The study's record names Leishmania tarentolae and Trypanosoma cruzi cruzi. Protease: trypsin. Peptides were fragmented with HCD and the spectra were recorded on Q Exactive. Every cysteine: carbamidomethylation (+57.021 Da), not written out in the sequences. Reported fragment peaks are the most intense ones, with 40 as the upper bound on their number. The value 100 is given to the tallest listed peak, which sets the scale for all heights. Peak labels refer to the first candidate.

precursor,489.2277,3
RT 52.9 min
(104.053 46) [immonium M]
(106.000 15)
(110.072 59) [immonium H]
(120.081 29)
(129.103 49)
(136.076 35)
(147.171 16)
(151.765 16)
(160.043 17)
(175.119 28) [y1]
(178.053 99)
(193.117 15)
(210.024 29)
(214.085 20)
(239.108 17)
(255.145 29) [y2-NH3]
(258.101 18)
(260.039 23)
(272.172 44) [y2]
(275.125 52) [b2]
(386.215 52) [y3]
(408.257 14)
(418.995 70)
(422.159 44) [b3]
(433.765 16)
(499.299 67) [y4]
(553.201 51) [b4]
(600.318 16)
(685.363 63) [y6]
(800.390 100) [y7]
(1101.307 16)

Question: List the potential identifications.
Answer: HHM(ox)MIDGEINPR
Probability correct: 0.85
Runners-up: HHMM(ox)IDGEINPR, probability 0.15
The fragments leave the site open.

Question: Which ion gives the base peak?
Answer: mz=800.390; ion=y7; description=the last 7 residues (DGEINPR), charge 1+

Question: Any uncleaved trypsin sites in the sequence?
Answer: Count: 0.

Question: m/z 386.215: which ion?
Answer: mz=386.215; ion=y3; description=the last 3 residues (NPR), charge 1+